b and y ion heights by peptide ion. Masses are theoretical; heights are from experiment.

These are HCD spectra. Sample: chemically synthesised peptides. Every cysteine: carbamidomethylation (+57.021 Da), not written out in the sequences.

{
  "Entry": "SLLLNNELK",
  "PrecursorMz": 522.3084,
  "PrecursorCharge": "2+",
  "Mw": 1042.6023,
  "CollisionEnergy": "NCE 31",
  "ions": {"147.113": [207, "y1"], "201.123": [999, "b2"], "260.197": [103, "y2"], "314.207": [201, "b3"], "365.708": [6, "y6++"], "389.239": [70, "y3"], "503.282": [95, "y4"], "541.334": [6, "b5"], "617.325": [361, "y5"], "730.409": [575, "y6"], "843.493": [436, "y7"]}
}

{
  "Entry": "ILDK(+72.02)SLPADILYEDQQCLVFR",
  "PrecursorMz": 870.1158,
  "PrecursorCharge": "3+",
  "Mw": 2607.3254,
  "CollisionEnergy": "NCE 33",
  "ions": {"175.119": [559, "y1"], "227.175": [148, "b2"], "322.187": [999, "y2"], "342.202": [121, "b3"], "421.256": [522, "y3"], "513.279": [68, "b9++"], "534.340": [267, "y4"], "542.318": [203, "b4"], "629.350": [358, "b5"], "742.435": [588, "b6"], "910.524": [47, "b8"], "1025.551": [532, "b9"], "1138.635": [180, "b10"], "1251.719": [47, "b11"]}
}

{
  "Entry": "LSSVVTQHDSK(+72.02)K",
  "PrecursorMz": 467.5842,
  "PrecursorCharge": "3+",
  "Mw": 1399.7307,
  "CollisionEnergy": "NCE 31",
  "ions": {"147.113": [382, "y1"], "201.123": [799, "b2"], "275.148": [95, "y4++"], "288.155": [78, "b3"], "343.677": [104, "y5++"], "347.229": [119, "y2"], "387.224": [69, "b4"], "407.706": [53, "y6++"], "426.732": [2, "b8++"], "434.261": [277, "y3"], "458.230": [559, "y7++"], "484.246": [21, "b9++"], "486.292": [2, "b5"], "507.764": [999, "y8++"], "549.288": [336, "y4"], "557.299": [292, "y9++"], "587.340": [7, "b6"], "600.815": [776, "y10++"], "627.820": [13, "b11++"], "644.331": [760, "y11++"], "686.347": [639, "y5"], "715.398": [4, "b7"], "814.405": [249, "y6"], "915.453": [810, "y7"], "967.484": [13, "b9"], "1014.521": [360, "y8"], "1054.516": [12, "b10"], "1113.590": [42, "y9"], "1200.622": [3, "y10"]}
}

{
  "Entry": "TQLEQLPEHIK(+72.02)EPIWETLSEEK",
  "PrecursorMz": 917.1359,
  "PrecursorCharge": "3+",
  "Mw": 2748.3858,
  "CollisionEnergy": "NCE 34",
  "ions": {"147.113": [149, "y1"], "230.114": [999, "b2"], "276.155": [133, "y2"], "343.198": [153, "b3"], "405.198": [62, "y3"], "472.240": [58, "b4"], "492.230": [238, "y4"], "600.299": [43, "b5"], "605.314": [130, "y5"], "706.362": [201, "y6"], "713.383": [65, "b6"], "835.404": [121, "y7"], "905.965": [89, "y14++"], "1019.012": [219, "y16++"], "1021.484": [256, "y8"], "1075.554": [99, "y17++"], "1076.537": [50, "b9"], "1134.568": [34, "y9"], "1139.584": [30, "y18++"], "1231.620": [387, "y10"], "1260.647": [109, "y20++"], "1360.663": [123, "y11"], "1560.779": [170, "y12"], "1673.863": [82, "y13"]}
}

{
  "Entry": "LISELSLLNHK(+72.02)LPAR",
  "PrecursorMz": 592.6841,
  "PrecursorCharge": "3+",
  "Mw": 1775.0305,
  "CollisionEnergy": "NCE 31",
  "ions": {"175.119": [170, "y1"], "227.175": [351, "b2"], "314.207": [67, "b3"], "343.209": [410, "y3"], "397.238": [110, "y6++"], "443.250": [78, "b4"], "454.259": [91, "y7++"], "456.293": [231, "y4"], "510.801": [48, "y8++"], "567.343": [93, "y9++"], "610.859": [213, "y10++"], "643.366": [80, "b6"], "656.409": [190, "y5"], "667.401": [182, "y11++"], "731.922": [108, "y12++"], "775.438": [999, "y13++"], "793.468": [145, "y6"], "831.981": [61, "y14++"], "907.511": [288, "y7"], "983.577": [7, "b9"], "1020.595": [151, "y8"], "1120.636": [5, "b10"], "1133.679": [46, "y9"], "1220.711": [105, "y10"], "1320.752": [9, "b11"], "1333.795": [23, "y11"]}
}

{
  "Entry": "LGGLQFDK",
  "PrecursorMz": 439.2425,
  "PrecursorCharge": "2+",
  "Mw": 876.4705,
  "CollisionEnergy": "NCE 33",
  "ions": {"147.113": [471, "y1"], "171.113": [289, "b2"], "228.134": [396, "b3"], "262.140": [148, "y2"], "341.218": [209, "b4"], "409.208": [410, "y3"], "537.267": [137, "y4"], "650.351": [71, "y5"], "707.372": [256, "y6"], "764.394": [999, "y7"]}
}

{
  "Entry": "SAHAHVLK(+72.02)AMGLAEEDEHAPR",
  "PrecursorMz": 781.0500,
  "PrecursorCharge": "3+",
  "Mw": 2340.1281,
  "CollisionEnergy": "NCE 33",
  "ions": {"175.119": [500, "y1"], "272.172": [445, "y2"], "296.135": [231, "b3"], "343.209": [145, "y3"], "367.172": [102, "b4"], "458.754": [990, "b8++"], "480.268": [329, "y4"], "494.272": [999, "b9++"], "504.231": [222, "b5"], "527.233": [243, "y9++"], "588.303": [380, "b11++"], "603.300": [314, "b6"], "609.310": [219, "y5"], "612.286": [130, "y11++"], "716.384": [195, "b7"], "724.337": [327, "y6"], "853.380": [307, "y7"], "916.500": [285, "b8"], "982.422": [449, "y8"], "987.537": [403, "b9"], "1053.460": [829, "y9"], "1175.599": [404, "b11"], "1223.565": [569, "y11"], "1354.606": [162, "y12"], "1425.643": [215, "y13"]}
}

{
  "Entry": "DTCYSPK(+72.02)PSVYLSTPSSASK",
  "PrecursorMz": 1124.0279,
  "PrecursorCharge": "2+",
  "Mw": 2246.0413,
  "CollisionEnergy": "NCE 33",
  "ions": {"147.113": [82, "y1"], "217.082": [79, "b2"], "234.145": [95, "y2"], "305.182": [60, "y3"], "392.214": [61, "y4"], "576.299": [750, "y6"], "677.346": [183, "y7"], "764.378": [328, "y8"], "810.928": [45, "y15++"], "854.444": [52, "y16++"], "877.463": [190, "y9"], "1040.526": [278, "y10"], "1139.594": [72, "y11"], "1226.626": [96, "y12"], "1323.679": [999, "y13"], "1620.848": [239, "y15"], "1707.880": [76, "y16"]}
}

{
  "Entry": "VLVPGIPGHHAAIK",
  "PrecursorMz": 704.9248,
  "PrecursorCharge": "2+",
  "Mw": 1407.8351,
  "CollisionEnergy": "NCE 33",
  "ions": {"147.113": [127, "y1"], "213.160": [779, "b2"], "260.197": [46, "y2"], "312.228": [48, "b3"], "331.234": [29, "y3"], "402.271": [27, "y4"], "415.735": [187, "y8++"], "472.277": [46, "y9++"], "539.330": [84, "y5"], "549.314": [363, "y11++"], "598.849": [37, "y12++"], "676.389": [23, "y6"], "733.410": [39, "y7"], "830.463": [999, "y8"], "943.547": [24, "y9"], "1000.569": [78, "y10"], "1097.621": [765, "y11"], "1196.690": [38, "y12"]}
}

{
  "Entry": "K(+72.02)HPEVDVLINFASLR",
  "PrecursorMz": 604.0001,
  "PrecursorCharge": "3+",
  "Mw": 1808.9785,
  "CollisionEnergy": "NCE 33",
  "ions": {"175.119": [185, "y1"], "288.203": [51, "y2"], "338.182": [332, "b2"], "375.235": [170, "y3"], "389.690": [71, "b6++"], "435.235": [9, "b3"], "439.224": [47, "b7++"], "446.272": [376, "y4"], "495.766": [28, "b8++"], "564.278": [54, "b4"], "593.341": [336, "y5"], "663.346": [63, "b5"], "707.383": [999, "y6"], "778.373": [419, "b6"], "805.438": [12, "y14++"], "820.468": [417, "y7"], "877.441": [746, "b7"], "933.552": [62, "y8"], "990.525": [487, "b8"], "1103.609": [33, "b9"], "1147.647": [9, "y10"], "1217.652": [21, "b10"]}
}